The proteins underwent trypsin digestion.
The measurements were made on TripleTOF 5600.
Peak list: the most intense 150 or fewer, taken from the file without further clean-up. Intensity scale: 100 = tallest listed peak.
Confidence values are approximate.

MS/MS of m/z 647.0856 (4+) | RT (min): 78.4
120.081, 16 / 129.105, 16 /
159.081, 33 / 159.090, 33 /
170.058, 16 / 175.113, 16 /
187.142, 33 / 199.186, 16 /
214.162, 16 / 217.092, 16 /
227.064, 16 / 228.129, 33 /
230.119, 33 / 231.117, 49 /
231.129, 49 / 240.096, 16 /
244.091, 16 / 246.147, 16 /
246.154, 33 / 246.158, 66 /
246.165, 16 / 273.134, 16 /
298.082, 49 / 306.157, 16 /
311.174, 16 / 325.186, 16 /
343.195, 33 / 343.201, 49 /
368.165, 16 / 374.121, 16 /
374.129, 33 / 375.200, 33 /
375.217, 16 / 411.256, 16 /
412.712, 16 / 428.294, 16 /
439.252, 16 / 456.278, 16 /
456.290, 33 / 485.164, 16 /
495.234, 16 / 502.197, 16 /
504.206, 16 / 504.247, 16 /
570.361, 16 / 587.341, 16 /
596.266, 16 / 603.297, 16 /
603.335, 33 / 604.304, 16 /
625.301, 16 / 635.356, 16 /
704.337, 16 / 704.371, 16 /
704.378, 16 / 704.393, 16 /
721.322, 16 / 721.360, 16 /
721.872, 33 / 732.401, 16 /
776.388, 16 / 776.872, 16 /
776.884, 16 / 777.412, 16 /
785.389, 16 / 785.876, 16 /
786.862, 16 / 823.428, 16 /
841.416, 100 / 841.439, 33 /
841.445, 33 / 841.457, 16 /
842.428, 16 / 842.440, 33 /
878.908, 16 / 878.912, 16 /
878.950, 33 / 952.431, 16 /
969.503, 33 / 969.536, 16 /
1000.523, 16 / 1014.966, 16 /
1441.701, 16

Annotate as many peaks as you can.
246.158: y2, 375.200: y3, 504.247: y4, 704.371: y6, 841.416: y7, 969.503: y8, 1441.701: y12, 721.360: y12++, 785.389: y13++, 343.195: b3, 456.278: b4, 776.388: y13-H2O++, 776.872: y13-NH3++, 325.186: b3-H2O, 439.252: b4-NH3, 187.142: a2, 343.201: internal-TQL, 374.121: internal-DEE, 120.081: imm F, 159.090: imm W, 776.884: y13-H2O++ isotope

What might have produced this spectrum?
LTQLINFWQDEEVKHTVEEAR
Assignment confidence: firm
Other candidates: none

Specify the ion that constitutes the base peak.
The annotation at m/z 841.416 is y7, which stands for the last 7 residues (HTVEEAR), charge 1+.

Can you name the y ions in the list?
y2, y3, y4, y6, y7, y8, y12 and y13.